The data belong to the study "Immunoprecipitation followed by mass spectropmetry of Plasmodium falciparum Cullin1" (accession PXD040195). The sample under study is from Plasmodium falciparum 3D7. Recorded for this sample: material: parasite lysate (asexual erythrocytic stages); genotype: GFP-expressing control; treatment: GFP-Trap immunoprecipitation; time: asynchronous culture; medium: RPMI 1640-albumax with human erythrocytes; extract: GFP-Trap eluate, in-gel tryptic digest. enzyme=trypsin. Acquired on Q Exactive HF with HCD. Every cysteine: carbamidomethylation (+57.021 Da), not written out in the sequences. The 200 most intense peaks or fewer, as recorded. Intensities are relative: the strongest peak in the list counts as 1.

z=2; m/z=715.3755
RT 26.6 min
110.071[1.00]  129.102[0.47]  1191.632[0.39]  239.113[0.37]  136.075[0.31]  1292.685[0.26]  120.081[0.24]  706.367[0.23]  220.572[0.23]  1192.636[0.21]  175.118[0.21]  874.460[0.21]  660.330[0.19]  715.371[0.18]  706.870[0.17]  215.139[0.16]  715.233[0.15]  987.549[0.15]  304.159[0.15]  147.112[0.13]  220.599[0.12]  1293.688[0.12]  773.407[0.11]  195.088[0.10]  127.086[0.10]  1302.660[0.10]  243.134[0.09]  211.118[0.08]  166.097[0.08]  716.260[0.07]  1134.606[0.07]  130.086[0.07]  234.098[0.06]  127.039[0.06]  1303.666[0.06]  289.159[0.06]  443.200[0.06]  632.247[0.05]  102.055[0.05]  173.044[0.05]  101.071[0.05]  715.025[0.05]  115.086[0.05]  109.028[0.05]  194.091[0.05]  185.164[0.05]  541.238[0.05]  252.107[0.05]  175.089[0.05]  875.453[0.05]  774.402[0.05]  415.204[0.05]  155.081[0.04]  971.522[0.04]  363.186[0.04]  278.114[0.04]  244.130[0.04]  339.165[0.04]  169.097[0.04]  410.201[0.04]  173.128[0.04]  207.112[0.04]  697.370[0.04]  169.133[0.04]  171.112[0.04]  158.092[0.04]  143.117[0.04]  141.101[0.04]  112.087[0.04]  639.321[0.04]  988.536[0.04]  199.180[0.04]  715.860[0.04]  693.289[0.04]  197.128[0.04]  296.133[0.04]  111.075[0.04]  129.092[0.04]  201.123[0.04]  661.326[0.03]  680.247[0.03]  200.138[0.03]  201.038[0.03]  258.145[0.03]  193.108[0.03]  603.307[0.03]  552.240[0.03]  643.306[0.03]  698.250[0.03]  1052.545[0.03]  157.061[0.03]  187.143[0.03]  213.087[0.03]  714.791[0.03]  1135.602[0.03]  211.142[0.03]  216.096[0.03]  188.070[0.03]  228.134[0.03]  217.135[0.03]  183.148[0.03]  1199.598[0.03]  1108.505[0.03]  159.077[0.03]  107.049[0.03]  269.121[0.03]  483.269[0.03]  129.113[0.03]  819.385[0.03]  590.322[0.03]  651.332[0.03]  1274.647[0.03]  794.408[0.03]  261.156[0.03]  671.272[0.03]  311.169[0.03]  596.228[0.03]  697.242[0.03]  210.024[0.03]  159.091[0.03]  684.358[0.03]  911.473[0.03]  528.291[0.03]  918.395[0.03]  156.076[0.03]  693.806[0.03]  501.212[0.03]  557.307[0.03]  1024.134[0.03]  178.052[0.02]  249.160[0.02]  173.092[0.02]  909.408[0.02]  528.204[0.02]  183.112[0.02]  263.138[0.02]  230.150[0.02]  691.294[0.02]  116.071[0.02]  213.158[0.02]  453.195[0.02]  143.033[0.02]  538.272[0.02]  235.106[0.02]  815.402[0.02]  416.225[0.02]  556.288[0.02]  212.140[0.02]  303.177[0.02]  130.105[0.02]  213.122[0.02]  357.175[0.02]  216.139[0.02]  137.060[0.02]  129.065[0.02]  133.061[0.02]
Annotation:
* 102.055 = imm(E)
* 110.071 = imm(H)
* 111.075 = imm(H) 13C
* 112.087 = imm(R-NH3)
* 120.081 = imm(F)
* 129.113 = imm(R)
* 143.117 = int. IG-CO
* 158.092 = y1-NH3
* 159.077 = int. TG
* 171.112 = int. IG
* 175.118 = y1
* 187.143 = int. LT-CO
* 197.128 = int. LT-H2O
* 211.118 = a2
* 215.139 = int. LT
* 216.139 = int. LT 13C
* 228.134 = int. IGG
* 239.113 = b2
* 243.134 = int. IE
* 261.156 = int. FL
* 296.133 = b3
* 304.159 = y2
* 357.175 = int. GGIE
* 415.204 = a4
* 443.200 = b4
* 528.291 = a5
* 538.272 = b5-H2O
* 556.288 = b5
* 603.307 = y5
* 639.321 = b6-H2O
* 643.306 = y6-NH3
* 660.330 = y6
* 706.367 = precursor-H2O++
* 706.870 = precursor-H2O++ 13C
* 715.371 = precursor++
* 773.407 = y7
* 874.460 = y8
* 987.549 = y9
* 1134.606 = y10
* 1135.602 = y10 13C
* 1191.632 = y11
* 1192.636 = y11 13C
* 1274.647 = y12-H2O
* 1292.685 = y12
* 1293.688 = y12 13C
Peptide call: HTGFLTIGGIEER (high, 99%)
Modifications: none | Elemental formula: C63H100N18O20 | Calculated mass: 1428.7361 Da | Precursor error: +0.2 ppm | Bonds covered: 10 of 12 | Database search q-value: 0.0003 | Protein: Plasmepsin II (PMII, Q8I6V3) | Position in protein: 288-300 | Neutral mass: 1428.736 Da | Order not fixed by the main ion series: G9-E11